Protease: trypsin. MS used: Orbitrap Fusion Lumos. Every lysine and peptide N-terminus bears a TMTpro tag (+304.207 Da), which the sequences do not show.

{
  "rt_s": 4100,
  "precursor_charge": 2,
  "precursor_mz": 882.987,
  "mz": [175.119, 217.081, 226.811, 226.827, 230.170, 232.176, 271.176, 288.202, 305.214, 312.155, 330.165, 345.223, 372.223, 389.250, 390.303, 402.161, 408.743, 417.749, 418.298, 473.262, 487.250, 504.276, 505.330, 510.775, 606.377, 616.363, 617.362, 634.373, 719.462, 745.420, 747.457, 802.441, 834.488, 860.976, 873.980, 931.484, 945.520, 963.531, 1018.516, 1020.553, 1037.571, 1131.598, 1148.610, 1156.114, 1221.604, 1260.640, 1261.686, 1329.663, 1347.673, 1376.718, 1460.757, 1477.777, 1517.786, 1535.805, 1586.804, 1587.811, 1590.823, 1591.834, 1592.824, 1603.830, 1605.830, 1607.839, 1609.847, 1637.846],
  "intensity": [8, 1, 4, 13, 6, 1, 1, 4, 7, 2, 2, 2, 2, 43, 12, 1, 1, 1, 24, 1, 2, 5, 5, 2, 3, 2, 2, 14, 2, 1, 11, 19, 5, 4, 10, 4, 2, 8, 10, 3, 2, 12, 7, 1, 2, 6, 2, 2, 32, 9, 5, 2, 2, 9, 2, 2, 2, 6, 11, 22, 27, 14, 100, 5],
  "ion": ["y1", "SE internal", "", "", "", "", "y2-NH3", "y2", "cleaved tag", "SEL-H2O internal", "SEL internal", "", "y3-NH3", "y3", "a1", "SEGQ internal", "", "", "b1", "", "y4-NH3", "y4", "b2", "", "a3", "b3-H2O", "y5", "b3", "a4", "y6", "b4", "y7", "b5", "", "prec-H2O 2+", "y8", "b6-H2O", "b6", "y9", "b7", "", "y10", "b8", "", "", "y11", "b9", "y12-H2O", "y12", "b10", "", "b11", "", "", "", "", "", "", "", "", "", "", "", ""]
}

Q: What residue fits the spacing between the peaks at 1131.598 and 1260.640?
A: The difference is 129.042, which corresponds to glutamate (E), residue mass 129.043.

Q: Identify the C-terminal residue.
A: R, arginine.

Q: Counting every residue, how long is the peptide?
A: The peptide has 13 residues.

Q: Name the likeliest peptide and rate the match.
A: ISELSEGQIDTLR
Confidence: firm

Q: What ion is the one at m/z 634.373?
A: What appears at m/z 634.373 is b3, namely the first 3 residues (ISE), charge 1+.

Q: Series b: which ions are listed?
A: b1, b2, b3, b4, b5, b6, b7, b8, b9, b10 and b11.

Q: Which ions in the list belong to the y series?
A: y1, y2, y3, y4, y5, y6, y7, y8, y9, y10, y11 and y12.